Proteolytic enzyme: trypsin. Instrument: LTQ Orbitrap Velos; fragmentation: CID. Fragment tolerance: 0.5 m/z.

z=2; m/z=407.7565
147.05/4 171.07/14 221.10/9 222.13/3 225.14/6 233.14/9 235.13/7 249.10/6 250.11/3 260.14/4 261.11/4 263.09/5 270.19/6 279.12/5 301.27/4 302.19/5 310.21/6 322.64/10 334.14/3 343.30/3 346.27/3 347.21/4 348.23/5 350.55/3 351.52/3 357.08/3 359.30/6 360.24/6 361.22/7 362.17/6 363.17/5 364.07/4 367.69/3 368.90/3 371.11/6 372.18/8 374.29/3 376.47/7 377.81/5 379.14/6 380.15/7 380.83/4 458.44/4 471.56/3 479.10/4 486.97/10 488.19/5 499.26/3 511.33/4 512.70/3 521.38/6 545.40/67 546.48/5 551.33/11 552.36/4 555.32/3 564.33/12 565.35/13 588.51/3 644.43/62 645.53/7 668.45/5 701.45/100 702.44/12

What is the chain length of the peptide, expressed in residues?
Residues: 8.

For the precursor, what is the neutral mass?
The neutral mass is 813.498 Da, from (m/z − 1.00728) × 2.

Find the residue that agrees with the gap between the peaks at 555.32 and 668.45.
gap=113.13; residue=leucine or isoleucine (L/I); residue mass=113.08

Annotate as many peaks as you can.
{"147.05": "y1", "171.07": "b2", "260.14": "y2", "270.19": "b3", "322.64": "y6^2", "359.30": "y3", "545.40": "y5", "546.48": "y5 M+1", "555.32": "b6", "644.43": "y6", "645.53": "y6 M+1", "668.45": "b7", "701.45": "y7", "702.44": "y7 M+1"}

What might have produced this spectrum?
IGVGEVIK 99%

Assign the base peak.
m/z 701.45, ion y7, the last 7 residues (GVGEVIK), charge 1+.

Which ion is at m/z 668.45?
The peak at m/z 668.45 is assigned to b7, which represents the first 7 residues (IGVGEVI), charge 1+.

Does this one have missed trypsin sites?
No, none.

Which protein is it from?
Peptidyl-prolyl cis-trans isomerase FKBP13, chloroplastic (FKBP13, Q9SCY2), residues 140 to 147; it is shared, with other genes numbering 2.